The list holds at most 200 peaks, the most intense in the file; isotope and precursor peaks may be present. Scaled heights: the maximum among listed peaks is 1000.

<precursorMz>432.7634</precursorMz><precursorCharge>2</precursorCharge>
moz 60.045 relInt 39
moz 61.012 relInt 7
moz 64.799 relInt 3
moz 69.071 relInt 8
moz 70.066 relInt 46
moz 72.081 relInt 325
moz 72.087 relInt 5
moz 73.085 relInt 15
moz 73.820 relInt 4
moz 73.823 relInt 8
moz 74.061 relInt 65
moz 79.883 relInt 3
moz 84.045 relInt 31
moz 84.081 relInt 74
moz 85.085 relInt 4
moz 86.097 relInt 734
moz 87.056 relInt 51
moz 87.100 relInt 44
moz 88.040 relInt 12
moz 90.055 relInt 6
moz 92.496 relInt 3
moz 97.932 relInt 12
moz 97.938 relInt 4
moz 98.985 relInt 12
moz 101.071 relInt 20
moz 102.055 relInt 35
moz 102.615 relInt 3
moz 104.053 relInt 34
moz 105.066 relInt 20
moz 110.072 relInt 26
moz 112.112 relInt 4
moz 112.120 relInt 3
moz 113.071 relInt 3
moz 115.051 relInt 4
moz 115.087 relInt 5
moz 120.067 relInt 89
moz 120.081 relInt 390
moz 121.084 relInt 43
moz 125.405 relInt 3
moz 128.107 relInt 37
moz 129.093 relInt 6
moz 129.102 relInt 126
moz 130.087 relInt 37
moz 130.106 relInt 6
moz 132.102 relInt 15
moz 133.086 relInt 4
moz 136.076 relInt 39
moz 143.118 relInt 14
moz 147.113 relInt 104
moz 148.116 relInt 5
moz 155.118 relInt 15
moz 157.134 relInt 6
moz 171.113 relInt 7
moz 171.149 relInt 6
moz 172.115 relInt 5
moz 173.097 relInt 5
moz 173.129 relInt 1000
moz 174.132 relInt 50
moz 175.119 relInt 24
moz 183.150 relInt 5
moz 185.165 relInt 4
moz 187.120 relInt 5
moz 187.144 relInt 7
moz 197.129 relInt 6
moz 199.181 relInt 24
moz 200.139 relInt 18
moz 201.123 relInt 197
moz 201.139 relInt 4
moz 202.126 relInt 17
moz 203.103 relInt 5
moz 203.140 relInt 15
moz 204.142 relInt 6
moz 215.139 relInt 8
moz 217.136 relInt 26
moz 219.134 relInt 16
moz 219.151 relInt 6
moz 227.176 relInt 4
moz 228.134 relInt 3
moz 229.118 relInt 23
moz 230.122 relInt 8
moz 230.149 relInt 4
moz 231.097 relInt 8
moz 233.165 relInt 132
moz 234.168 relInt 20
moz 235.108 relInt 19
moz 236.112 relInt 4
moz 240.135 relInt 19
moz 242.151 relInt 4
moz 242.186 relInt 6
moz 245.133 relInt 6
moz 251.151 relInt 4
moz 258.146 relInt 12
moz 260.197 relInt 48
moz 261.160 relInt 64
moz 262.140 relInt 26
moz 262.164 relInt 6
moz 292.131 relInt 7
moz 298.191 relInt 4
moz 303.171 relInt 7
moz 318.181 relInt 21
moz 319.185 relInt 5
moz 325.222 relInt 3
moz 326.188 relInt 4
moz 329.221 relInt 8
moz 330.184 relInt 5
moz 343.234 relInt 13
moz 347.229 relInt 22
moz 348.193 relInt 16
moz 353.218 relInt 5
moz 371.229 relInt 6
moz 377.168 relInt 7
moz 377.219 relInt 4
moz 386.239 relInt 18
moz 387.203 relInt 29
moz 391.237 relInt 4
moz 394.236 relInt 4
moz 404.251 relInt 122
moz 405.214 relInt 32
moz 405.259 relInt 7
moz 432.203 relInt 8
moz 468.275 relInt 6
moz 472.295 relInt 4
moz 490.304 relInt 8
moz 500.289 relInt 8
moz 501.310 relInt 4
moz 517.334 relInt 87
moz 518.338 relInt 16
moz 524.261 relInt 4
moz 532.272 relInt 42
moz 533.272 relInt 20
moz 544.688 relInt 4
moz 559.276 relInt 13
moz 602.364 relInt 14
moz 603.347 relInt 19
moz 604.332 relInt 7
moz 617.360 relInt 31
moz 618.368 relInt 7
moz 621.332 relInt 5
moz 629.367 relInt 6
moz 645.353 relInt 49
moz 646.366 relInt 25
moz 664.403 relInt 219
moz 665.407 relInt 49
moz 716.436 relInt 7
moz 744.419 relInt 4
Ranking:
1) SIFLGSLK (near certain)
Modified residues: none
Calculated monoisotopic mass: 863.5117 Da
Error: +0.7 ppm
Intensity explained: 69%
Bonds covered: 6 of 7
Protein: Uncharacterized protein (NEMVEDRAFT_v1g171940, A7SLQ1)
Location: 586-593
Species: Nematostella vectensis
Annotation: y1 at 147.11; y2 at 260.20; y3 at 347.23; y4 at 404.25; y5 at 517.33; y6 at 664.40; b2 at 201.12; b3 at 348.19; y1-H2O at 129.10; y1-NH3 at 130.09; y2-H2O at 242.19; y3-H2O at 329.22; y4-H2O at 386.24; b3-H2O at 330.18; b5-H2O at 500.29; a1 at 60.05; a2 at 173.13; int LG-CO at 143.12; int LG at 171.11; int IF-CO at 233.17; int LGS-H2O at 240.14; int LGS at 258.15; int IF at 261.16; int FLG at 318.18; int LGSL at 371.23; int FLGS at 405.21; Imm-K-NH3 at 84.08; Imm-L/I at 86.10; Imm-F at 120.08; Imm-K-NH3 isotope at 85.09; Imm-L/I isotope at 87.10; Imm-F isotope at 121.08; y1-H2O isotope at 130.11; y1 isotope at 148.12; a2 isotope at 174.13; b2 isotope at 202.13; int IF-CO isotope at 234.17; int IF isotope at 262.16; int FLG isotope at 319.19; y5 isotope at 518.34; y6 isotope at 665.41

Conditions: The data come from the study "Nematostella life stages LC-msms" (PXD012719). Source species: Nematostella vectensis. The protease here was trypsin. Instrument: Q Exactive, HCD.